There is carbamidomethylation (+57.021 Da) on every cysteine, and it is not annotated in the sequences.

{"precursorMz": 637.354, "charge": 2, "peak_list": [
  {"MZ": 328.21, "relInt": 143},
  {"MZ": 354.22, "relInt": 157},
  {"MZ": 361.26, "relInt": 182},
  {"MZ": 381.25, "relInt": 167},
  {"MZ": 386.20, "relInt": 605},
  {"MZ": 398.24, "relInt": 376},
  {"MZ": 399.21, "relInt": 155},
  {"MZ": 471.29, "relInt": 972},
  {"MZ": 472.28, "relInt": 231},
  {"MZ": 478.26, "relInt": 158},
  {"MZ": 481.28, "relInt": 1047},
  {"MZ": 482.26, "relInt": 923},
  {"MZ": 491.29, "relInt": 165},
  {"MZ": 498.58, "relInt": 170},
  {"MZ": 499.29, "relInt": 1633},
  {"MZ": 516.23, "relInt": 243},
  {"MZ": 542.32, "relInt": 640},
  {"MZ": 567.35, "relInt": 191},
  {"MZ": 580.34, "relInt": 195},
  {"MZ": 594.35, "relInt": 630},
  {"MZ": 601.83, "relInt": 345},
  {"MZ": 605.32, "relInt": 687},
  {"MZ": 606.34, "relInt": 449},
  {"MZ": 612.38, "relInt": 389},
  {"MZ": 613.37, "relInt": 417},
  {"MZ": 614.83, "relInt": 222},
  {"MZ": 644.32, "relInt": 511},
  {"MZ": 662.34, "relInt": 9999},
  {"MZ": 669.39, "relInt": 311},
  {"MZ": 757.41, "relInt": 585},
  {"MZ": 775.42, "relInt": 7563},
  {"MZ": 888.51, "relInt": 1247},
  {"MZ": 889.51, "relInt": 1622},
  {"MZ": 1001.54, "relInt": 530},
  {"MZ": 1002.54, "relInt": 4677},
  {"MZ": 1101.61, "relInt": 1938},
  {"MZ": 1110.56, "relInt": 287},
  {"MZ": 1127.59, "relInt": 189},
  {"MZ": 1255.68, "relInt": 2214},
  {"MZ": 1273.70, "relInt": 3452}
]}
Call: ATVNLLGDEK[hydroxyisobutyryl]K
Certainty: 90%
Other contenders: none found
Chemical formula: C55H96N14O20; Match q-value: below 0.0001; Species: Mus musculus; Order not shown by the fragments: D8-K10
Identified fragments: {"386.20": "b4", "398.24": "int. NLLG", "471.29": "a5", "472.28": "y3-H2O", "481.28": "b5-H2O", "482.26": "b5-NH3", "499.29": "b5", "516.23": "int. GDEK[hydroxyisobutyryl]", "594.35": "b6-H2O", "601.83": "y10++", "605.32": "y4", "612.38": "b6", "644.32": "y5-H2O", "662.34": "y5", "669.39": "b7", "757.41": "y6-H2O", "775.42": "y6", "888.51": "y7", "1002.54": "y8", "1101.61": "y9", "1110.56": "b10-NH3", "1127.59": "b10", "1273.70": "p"}

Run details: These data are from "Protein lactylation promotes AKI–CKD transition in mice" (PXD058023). Organism(s): Mus musculus. Recorded for this sample: material: kidney. Digestion of the proteins employed trypsin. The mass spectrometer was timsTOF Pro. The software merged each recognised isotope cluster into one peak at charge 1.